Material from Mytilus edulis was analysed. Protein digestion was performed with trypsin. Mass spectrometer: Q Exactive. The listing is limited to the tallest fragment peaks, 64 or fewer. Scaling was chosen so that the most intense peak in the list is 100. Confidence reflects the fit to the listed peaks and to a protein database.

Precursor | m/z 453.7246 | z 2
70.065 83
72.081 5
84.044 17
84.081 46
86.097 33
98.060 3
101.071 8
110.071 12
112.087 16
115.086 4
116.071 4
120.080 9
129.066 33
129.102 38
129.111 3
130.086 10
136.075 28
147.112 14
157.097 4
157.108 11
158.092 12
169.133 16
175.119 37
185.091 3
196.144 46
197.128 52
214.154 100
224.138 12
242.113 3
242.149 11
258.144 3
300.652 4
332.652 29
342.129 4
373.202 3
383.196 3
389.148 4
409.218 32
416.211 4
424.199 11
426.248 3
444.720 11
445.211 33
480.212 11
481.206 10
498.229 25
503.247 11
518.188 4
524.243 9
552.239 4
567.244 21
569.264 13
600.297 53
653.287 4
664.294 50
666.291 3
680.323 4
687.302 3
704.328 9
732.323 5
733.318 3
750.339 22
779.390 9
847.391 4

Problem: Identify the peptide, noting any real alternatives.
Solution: RPEDAYR [confident, 99%]

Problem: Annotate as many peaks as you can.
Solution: imm P = 70.07, imm E-H2O = 84.04, imm R-NH3 = 112.09, a1 = 129.11, imm Y = 136.08, y1-H2O = 157.11, y1-NH3 = 158.09, y1 = 175.12, internal PED = 342.13, b3 = 383.20, y3 = 409.22, prec-H2O++ = 444.72, prec-NH3++ = 445.21, b4-H2O = 480.21, b4-NH3 = 481.21, b4 = 498.23, y4 = 524.24, b5-NH3 = 552.24, b5 = 569.26, y5 = 653.29, a6 = 704.33, b6 = 732.32, y6-NH3 = 733.32, y6 = 750.34

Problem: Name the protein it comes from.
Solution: Cyclin-Y,Cyclin-Y-like protein 1,Cyclin-Y-like protein 1-B,Cyclin-Y-like protein 2,Cyclin-Y-like protein 1-A,Putative cyclin-Y-like protein 3 (MEDL_48737, A0A8S3TRR8), residues 17 to 23; number of other genes with the same peptide: 1.

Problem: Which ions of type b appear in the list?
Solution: b3, b4, b5 and b6.

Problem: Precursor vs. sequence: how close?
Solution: From the calculated m/z, 453.7250, an error of -1.0 ppm follows.

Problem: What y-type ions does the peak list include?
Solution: y1, y3, y4, y5 and y6.